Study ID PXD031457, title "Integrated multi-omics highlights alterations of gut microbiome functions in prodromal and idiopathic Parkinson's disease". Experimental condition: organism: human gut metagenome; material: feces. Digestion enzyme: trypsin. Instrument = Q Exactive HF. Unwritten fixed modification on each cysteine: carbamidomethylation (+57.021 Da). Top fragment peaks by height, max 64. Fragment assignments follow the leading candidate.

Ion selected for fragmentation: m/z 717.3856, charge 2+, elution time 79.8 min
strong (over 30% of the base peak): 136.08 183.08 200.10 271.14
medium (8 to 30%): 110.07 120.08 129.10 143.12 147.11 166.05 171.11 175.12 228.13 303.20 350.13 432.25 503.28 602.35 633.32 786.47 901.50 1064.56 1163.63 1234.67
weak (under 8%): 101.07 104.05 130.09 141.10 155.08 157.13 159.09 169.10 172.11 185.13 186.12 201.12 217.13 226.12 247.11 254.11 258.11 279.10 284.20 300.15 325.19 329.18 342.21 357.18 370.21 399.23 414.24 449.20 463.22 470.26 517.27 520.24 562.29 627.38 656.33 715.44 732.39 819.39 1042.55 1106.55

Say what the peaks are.
147.11 = y1 +K; 303.20 = y3 +GV; 432.25 = y4 +E; 503.28 = y5 +A; 602.35 = y6 +V; 715.44 = y7 +L; 786.47 = y8 +A; 901.50 = y9 +D; 1064.56 = y10 +Y; 1163.63 = y11 +V; 1234.67 = y12 +A; 200.10 = b2 +AQ; 271.14 = b3 +A; 370.21 = b4 +V; 129.10 = y1-H2O; 130.09 = y1-NH3; 414.24 = y4-H2O; 183.08 = b2-NH3; 254.11 = b3-NH3; 172.11 = a2; 342.21 = a4; 143.12 = int AV-CO; 157.13 = int AL-CO; 171.11 = int AV; 185.13 = int AL; 258.11 = int AEG; 279.10 = int YD; 284.20 = int ALV; 300.15 = int DAL; 350.13 = int YDA; 357.18 = int VAEG; 399.23 = int DALV; 449.20 = int AVYD; 463.22 = int YDAL; 101.07 = imm Q; 136.08 = imm Y

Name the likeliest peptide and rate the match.
AQAVYDALVAEGVK
Confidence: 0.99